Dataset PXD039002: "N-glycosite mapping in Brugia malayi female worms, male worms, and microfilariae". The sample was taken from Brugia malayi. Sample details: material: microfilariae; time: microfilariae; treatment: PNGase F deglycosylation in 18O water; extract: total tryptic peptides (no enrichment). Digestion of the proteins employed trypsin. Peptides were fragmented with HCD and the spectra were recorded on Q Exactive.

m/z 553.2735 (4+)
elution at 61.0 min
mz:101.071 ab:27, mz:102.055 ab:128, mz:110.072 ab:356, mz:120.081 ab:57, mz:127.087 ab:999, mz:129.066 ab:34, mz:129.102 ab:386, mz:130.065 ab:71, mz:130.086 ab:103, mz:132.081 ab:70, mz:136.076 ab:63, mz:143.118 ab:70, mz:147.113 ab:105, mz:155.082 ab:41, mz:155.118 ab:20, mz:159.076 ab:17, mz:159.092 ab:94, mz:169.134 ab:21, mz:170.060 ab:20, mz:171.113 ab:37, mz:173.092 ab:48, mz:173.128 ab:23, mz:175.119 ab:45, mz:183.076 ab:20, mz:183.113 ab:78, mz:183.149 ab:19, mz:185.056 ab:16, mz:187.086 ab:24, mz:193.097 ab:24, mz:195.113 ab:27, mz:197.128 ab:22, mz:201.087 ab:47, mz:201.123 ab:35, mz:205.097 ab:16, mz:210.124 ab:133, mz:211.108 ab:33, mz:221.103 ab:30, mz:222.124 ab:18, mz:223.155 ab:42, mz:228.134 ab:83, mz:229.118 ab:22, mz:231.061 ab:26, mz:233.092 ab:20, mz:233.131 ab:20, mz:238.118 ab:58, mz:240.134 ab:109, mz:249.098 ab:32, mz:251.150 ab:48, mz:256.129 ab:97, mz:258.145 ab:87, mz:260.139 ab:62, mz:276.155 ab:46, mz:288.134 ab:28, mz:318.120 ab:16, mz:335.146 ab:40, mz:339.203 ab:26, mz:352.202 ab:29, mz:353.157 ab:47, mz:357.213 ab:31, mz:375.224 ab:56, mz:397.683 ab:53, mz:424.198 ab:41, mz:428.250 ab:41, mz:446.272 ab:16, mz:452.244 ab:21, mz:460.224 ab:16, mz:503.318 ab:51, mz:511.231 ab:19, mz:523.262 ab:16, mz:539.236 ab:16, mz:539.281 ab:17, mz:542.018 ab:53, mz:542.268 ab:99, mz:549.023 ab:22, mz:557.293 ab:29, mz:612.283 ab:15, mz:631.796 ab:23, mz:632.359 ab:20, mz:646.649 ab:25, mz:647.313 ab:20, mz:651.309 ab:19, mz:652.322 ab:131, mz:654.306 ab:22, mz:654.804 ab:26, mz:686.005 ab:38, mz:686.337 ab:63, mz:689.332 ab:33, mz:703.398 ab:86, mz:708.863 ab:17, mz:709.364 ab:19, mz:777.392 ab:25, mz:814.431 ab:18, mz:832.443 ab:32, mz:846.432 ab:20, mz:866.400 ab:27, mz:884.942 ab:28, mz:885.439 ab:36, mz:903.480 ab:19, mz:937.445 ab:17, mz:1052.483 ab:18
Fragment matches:
147.11 → y1 +K
276.16 → y2 +E
375.22 → y3 +V
503.32 → y4 +K
632.36 → y5 +E
703.40 → y6 +A
352.20 → y6++
832.44 → y7 +E
903.48 → y8 +A
452.24 → y8++
652.32 → y12++
708.86 → y13++ +L
777.39 → y14++ +H
884.94 → y16++ +SQ
686.01 → y18+++ +TW
155.08 → b1 +[Carbamidomethyl]-P
256.13 → b2 +T
397.68 → b6++
539.28 → b9++ +LGL
654.31 → b11++ +DD
129.10 → y1-H2O
130.09 → y1-NH3
258.15 → y2-H2O
357.21 → y3-H2O
814.43 → y7-H2O
238.12 → b2-H2O
424.20 → b3-H2O
511.23 → b4-H2O
127.09 → a1
228.13 → a2
143.12 → LG-CO internal
171.11 → LG internal
173.09 → AE-CO internal
183.08 → AE-H2O internal
201.09 → AE internal
201.12 → LD-CO internal
223.16 → HL-CO internal
229.12 → LD internal
231.06 → DD internal
251.15 → HL internal
260.14 → TW-CO internal
288.13 → TW internal
335.15 → SQH-H2O internal
353.16 → SQH internal
428.25 → AEKV internal
539.24 → WSQH internal
101.07 → imm(Q)
102.06 → imm(E)
110.07 → imm(H)
159.09 → imm(W)
654.80 → b11++ isotope
686.34 → y18+++ isotope
709.36 → y13++ isotope
885.44 → y16++ isotope
Peptide call: [Carbamidomethyl]-PTWSQHLGLDDAEAEKVEK (85%)
Chemical formula: C96H148N26O34
Calculated monoisotopic mass: 2209.0651 Da
Precursor error: -0.1 ppm
Bond coverage: 15 of 18
Neutral mass: 2209.065 Da
Order taken from the database: S4-Q5, G8-L9